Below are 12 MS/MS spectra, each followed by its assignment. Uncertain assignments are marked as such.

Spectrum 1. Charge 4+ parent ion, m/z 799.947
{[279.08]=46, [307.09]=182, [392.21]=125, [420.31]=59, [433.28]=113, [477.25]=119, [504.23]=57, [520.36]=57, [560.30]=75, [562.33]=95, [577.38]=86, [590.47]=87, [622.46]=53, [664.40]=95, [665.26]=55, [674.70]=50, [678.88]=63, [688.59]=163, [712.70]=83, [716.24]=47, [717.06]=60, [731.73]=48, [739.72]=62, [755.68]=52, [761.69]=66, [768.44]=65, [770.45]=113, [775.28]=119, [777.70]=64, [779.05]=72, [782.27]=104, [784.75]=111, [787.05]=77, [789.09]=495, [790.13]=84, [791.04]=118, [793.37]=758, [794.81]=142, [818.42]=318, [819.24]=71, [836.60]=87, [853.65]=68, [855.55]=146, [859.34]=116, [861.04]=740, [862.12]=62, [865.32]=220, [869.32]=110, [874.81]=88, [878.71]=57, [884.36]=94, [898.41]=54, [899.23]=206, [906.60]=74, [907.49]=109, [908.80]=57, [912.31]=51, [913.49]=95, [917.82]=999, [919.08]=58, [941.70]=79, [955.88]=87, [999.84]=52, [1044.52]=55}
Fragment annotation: no assignments
Possible identities: unknown
Precursor neutral mass: 3195.759 Da

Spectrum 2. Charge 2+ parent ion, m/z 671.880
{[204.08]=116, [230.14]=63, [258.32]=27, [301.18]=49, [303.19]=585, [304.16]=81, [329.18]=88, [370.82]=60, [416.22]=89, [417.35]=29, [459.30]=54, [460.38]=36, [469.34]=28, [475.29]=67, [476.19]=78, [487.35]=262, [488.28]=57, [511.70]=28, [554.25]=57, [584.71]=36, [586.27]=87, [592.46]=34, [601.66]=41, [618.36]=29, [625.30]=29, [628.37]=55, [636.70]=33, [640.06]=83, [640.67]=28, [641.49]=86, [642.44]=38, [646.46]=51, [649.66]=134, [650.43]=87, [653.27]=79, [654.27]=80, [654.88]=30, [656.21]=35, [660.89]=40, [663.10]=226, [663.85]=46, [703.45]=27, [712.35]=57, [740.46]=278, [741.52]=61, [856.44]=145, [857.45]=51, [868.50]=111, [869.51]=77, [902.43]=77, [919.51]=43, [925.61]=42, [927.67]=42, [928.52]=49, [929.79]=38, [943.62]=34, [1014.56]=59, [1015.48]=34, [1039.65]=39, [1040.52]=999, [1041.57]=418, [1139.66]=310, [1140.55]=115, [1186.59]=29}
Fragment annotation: no assignments
Possible identities: not identified
Precursor neutral mass: 1341.745 Da

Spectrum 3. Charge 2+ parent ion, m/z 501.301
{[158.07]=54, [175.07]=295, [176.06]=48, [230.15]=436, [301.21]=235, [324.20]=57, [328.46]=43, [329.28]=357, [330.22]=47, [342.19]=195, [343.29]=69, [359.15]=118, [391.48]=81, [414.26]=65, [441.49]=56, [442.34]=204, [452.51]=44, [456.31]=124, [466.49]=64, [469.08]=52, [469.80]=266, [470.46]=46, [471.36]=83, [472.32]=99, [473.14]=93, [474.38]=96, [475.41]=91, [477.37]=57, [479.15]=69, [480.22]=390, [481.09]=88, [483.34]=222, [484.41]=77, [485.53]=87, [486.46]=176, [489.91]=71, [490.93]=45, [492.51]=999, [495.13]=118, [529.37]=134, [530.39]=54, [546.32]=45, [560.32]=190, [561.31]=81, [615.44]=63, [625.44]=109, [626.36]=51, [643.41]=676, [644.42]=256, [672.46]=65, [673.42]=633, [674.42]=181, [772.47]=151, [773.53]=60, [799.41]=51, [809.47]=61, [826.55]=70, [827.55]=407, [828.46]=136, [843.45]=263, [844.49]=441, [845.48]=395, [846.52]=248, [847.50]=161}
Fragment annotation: 175.07 y1 +R | 359.15 y3 +PS | 560.32 y5 +SN | 673.42 y6 +L | 329.28 b1 +[TMT6plex]-V | 442.34 b2 +L | 529.37 b3 +S | 643.41 b4 +N | 827.55 b6 +PS | 158.07 y1-NH3 | 342.19 y3-NH3 | 625.44 b4-H2O | 809.47 b6-H2O | 301.21 a1 | 414.26 a2 | 615.44 a4 | 492.51 precursor-H2O^2 | 530.39 b3 isotope | 561.31 y5 isotope | 644.42 b4 isotope | 674.42 y6 isotope | 828.46 b6 isotope
Possible identities:
#1 [TMT6plex]-VLSNPSR, 0.80
Precursor neutral mass: 1000.587 Da

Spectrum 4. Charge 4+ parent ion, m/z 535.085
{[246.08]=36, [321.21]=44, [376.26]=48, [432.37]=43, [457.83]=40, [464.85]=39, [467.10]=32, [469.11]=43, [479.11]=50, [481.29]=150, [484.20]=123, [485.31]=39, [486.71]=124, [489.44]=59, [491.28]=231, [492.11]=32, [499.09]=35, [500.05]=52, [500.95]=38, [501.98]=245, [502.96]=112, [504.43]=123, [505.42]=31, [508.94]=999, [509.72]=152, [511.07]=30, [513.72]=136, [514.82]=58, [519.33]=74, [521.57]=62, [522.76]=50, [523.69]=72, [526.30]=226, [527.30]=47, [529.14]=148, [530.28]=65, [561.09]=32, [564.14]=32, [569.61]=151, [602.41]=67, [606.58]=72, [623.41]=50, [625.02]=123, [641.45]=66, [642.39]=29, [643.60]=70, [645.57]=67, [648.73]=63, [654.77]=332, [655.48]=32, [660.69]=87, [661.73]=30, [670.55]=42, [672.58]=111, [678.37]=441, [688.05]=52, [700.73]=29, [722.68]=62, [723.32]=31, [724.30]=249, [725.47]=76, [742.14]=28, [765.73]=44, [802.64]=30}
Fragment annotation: no assignments
Possible identities: unknown
Precursor neutral mass: 2136.311 Da

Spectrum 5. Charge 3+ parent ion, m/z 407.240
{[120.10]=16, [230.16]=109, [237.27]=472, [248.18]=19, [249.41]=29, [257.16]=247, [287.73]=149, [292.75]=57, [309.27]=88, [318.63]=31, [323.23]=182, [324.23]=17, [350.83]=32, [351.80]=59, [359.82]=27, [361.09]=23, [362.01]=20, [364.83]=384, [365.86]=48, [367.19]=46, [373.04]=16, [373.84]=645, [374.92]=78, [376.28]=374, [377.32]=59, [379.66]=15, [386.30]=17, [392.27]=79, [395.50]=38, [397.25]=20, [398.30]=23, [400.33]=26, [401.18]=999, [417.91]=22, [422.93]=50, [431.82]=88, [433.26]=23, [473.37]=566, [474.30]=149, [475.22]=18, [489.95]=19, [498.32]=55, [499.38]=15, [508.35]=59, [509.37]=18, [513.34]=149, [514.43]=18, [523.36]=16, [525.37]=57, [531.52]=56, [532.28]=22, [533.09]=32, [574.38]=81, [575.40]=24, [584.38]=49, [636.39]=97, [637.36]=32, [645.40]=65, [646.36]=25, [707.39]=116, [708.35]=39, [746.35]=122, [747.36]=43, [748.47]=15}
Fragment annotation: 376.28 y1 +K[TMT6plex] | 645.40 y3 +LR | 323.23 y3^2 | 746.35 y4 +T | 373.84 y4^2 | 237.27 b4^2 | 364.83 y4-H2O^2 | 401.18 precursor-H2O^3 | 377.32 y1 isotope | 646.36 y3 isotope | 747.36 y4 isotope
Possible identities:
#1 [Acetyl]-MSNVTLRK[TMT6plex], 0.50
#2 [TMT6plex]-DPAAYPK[TMT6plex], 0.10
Precursor neutral mass: 1218.698 Da

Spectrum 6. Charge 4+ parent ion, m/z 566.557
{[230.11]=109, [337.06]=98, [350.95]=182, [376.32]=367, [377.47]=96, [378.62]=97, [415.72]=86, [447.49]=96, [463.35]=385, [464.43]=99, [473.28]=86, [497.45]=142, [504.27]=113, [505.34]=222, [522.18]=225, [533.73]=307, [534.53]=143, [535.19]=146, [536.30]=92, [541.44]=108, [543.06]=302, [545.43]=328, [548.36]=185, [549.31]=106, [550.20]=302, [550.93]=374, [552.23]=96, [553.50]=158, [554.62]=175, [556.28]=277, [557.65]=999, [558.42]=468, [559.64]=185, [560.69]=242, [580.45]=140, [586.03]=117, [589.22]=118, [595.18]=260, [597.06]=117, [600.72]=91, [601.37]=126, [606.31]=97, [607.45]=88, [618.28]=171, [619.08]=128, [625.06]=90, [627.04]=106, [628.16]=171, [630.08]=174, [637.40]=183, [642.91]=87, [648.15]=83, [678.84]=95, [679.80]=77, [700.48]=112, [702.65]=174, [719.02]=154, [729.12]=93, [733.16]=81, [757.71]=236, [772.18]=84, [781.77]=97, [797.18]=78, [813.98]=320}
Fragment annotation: 376.32 y1 +K[TMT6plex] | 463.35 y2 +S | 550.20 y3 +S | 637.40 y4 +S | 628.16 b10^2 | 729.12 b12^2 +MA | 757.71 b13^2 +G | 813.98 b14^2 +L | 543.06 b14^3 | 606.31 b4 or y16^3 | 377.47 y1 isotope | 464.43 y2 isotope
Possible identities:
#1 [TMT6plex]-FAASGGFLHHMAGLSSSK[TMT6plex], 0.85
PTMs: a TMT 6/10/11-plex tag on the N-terminus and a TMT 6/10/11-plex tag on K18 | Theoretical neutral mass: 2262.1985 Da | Matched intensity: 23% | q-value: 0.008 | Protein match: Polymerase delta-interacting protein 3 (POLDIP3, Q9BY77) | Precursor neutral mass: 2262.199 Da

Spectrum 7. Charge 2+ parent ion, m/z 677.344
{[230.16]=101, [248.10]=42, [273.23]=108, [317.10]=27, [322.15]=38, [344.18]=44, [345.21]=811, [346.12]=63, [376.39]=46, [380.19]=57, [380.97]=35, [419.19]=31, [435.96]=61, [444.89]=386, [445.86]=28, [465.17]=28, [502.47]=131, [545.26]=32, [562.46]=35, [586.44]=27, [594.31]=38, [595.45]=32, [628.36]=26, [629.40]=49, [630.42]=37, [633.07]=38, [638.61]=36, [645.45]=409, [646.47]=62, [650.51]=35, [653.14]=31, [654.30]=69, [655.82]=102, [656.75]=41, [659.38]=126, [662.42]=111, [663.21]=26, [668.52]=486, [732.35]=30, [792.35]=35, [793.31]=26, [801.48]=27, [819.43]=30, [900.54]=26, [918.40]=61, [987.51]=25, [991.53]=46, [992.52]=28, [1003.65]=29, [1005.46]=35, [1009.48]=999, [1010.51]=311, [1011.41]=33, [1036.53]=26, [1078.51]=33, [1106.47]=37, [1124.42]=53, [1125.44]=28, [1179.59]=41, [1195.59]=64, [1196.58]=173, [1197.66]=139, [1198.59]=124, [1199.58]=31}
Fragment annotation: no assignments
Possible identities: no peptide assigned
Precursor neutral mass: 1352.673 Da

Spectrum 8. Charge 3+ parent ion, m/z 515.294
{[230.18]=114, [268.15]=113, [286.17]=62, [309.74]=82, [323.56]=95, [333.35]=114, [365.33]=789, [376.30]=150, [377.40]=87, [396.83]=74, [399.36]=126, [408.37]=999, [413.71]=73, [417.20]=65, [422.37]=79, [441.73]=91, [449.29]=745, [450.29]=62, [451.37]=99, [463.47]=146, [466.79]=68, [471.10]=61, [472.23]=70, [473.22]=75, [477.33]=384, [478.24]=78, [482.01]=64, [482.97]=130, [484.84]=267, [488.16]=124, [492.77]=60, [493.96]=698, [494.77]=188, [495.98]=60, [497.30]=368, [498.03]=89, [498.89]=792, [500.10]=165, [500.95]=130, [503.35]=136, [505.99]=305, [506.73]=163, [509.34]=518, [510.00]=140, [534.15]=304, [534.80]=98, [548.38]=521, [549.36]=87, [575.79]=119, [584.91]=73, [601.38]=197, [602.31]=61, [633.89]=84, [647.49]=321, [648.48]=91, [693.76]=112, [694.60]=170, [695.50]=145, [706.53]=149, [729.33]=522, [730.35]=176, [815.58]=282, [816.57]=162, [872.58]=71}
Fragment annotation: 376.30 y1 +K[TMT6plex] | 477.33 y2 +T | 548.38 y3 +A | 647.49 y4 +V | 815.58 y6 +PA | 408.37 y6^2 | 472.23 y7^2 +Q | 601.38 b3 +[TMT6plex]-M[Oxidation]SH | 729.33 b4 +Q | 365.33 b4^2 | 413.71 b5^2 +P | 449.29 b6^2 +A | 498.89 b7^2 +V | 534.15 b8^2 +A | 463.47 y7-H2O^2 | 509.34 precursor-H2O^3 | 478.24 y2 isotope | 549.36 y3 isotope | 602.31 b3 isotope | 648.48 y4 isotope | 730.35 b4 isotope | 816.57 y6 isotope
Possible identities:
#1 [TMT6plex]-M[Oxidation]SHQPAVATK[TMT6plex], 0.98
PTMs: a TMT 6/10/11-plex tag on the N-terminus, oxidation on M1 and a TMT 6/10/11-plex tag on K10 | Theoretical neutral mass: 1542.8594 Da | Matched intensity: 57% | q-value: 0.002 | Protein match: Isoform 2 of Metalloreductase STEAP3 (STEAP3, Q658P3-2) | Precursor neutral mass: 1542.860 Da

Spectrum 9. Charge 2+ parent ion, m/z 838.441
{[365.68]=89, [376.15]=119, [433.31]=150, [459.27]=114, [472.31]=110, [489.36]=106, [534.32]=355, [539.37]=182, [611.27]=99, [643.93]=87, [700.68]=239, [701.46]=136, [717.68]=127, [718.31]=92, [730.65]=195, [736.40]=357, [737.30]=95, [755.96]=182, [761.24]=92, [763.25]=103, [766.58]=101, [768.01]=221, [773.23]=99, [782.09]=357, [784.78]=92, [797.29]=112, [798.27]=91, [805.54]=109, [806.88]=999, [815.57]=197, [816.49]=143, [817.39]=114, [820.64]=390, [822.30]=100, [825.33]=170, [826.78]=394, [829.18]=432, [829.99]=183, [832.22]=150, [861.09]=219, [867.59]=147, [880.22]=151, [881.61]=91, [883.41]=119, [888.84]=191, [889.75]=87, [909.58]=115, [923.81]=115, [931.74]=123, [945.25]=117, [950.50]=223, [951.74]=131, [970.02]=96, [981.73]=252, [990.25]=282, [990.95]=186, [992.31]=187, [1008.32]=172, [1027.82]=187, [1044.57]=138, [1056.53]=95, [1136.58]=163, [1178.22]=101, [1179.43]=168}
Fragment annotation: no assignments
Possible identities: not identified
Precursor neutral mass: 1674.867 Da

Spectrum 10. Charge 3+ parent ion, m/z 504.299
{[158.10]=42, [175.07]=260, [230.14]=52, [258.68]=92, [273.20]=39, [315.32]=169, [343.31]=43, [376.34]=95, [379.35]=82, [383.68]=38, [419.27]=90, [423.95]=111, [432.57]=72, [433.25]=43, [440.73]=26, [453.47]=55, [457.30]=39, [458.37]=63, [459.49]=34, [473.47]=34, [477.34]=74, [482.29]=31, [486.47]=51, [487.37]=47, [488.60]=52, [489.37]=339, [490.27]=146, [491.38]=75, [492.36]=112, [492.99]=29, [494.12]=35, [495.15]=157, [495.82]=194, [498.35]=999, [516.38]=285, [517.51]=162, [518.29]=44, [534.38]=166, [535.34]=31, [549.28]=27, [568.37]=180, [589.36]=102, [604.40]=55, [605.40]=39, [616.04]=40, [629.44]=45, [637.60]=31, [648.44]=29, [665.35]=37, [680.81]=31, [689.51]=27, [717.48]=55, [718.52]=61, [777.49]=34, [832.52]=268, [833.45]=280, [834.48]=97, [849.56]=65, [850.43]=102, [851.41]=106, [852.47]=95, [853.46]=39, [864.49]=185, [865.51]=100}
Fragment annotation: no assignments
Possible identities: unassigned
Precursor neutral mass: 1509.875 Da

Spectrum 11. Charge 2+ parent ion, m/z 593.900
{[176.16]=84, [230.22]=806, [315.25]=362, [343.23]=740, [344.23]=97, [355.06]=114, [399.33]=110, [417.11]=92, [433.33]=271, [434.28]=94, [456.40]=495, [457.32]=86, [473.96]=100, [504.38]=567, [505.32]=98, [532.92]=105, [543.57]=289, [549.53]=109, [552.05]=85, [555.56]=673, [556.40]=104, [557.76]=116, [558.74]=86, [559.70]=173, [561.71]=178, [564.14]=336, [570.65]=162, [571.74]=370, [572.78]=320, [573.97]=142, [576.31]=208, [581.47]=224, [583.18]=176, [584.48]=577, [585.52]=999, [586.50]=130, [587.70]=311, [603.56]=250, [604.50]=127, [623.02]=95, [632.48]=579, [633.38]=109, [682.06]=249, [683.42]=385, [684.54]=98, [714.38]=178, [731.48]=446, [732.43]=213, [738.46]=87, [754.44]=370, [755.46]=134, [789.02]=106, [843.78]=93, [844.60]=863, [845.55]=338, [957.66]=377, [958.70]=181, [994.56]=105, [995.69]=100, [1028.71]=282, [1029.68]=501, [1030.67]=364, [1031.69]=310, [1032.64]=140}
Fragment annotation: no assignments
Possible identities: unidentified
Precursor neutral mass: 1185.785 Da

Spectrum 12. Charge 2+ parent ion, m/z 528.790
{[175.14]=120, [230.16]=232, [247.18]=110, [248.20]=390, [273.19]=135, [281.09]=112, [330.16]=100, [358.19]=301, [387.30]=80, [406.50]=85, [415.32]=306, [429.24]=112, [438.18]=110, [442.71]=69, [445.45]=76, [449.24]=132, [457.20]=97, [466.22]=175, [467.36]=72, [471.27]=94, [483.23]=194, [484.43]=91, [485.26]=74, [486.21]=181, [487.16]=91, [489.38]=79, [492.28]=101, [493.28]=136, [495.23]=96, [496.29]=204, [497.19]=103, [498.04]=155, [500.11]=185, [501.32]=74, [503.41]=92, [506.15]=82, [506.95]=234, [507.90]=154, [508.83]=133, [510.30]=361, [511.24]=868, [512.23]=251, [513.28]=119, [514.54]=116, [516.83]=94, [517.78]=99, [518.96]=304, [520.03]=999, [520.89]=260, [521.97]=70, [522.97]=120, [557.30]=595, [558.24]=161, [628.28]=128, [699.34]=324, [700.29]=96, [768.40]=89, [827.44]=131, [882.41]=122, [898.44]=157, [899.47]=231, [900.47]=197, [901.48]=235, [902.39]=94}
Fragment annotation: 175.14 y1 +R | 500.11 y4 +PNN | 628.28 y6 +GA | 699.34 y7 +A | 358.19 b1 +[TMT6plex]-Q | 429.24 b2 +A | 486.21 b3 +G | 557.30 b4 +A | 768.40 b6 +PN | 882.41 b7 +N | 483.23 y4-NH3 | 330.16 a1 | 520.03 precursor-H2O^2 | 558.24 b4 isotope | 700.29 y7 isotope
Possible identities:
#1 [TMT6plex]-QAGAPNNR, 0.80
Precursor neutral mass: 1055.565 Da

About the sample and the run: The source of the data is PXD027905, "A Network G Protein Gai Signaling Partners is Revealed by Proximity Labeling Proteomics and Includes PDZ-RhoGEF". Source organism: Homo sapiens. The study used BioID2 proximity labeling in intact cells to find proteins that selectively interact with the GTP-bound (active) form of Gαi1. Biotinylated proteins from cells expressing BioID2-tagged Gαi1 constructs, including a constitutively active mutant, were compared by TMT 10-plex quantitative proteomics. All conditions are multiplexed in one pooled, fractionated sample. Cleaved with trypsin. The measurements used Orbitrap Fusion as the mass spectrometer and CID for fragmentation. Low-resolution MS/MS; allow 0.5 m/z on fragment masses.